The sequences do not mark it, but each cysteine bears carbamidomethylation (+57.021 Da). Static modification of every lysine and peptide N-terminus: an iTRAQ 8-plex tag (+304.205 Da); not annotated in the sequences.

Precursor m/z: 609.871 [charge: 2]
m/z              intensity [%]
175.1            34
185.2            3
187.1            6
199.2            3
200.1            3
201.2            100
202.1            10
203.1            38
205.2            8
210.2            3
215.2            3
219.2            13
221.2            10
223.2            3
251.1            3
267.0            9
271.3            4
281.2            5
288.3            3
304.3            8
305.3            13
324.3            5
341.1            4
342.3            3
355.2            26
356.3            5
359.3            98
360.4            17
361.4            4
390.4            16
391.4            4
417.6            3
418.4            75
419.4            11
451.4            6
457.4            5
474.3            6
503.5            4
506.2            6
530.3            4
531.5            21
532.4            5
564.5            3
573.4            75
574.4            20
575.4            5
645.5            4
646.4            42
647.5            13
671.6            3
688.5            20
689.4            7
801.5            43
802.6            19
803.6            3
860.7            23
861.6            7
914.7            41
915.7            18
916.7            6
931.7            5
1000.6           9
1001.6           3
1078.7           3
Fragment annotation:
y1: 175.1
y2: 288.3
y3: 359.3
y4: 474.3
y5: 573.4
y6: 688.5
y7: 801.5
b1: 418.4
b2: 531.5
b3: 646.4
b5: 860.7
b6: 931.7
y2-NH3: 271.3
a1: 390.4
a2: 503.5
y3 iso1: 360.4
b1 iso1: 419.4
b2 iso1: 532.4
y5 iso1: 574.4
b3 iso1: 647.5
y6 iso1: 689.4
y7 iso1: 802.6
b5 iso1: 861.6
Possible peptides:
1. IIDVDALR (99%)
Modifications: only the fixed ones | Formula: C47[13C]7H95N14[15N]O16 | Share of listed intensity explained: 58% | Bonds covered: 7 of 7 | Precursor neutral mass: 1217.727 Da

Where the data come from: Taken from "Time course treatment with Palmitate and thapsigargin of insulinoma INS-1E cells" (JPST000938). The sample material stems from Rattus rattus. Peptides were generated by digestion with trypsin. Instrument: LTQ Orbitrap Velos (fragmentation by CID). The fragment scans are low resolution (about ±0.5 m/z).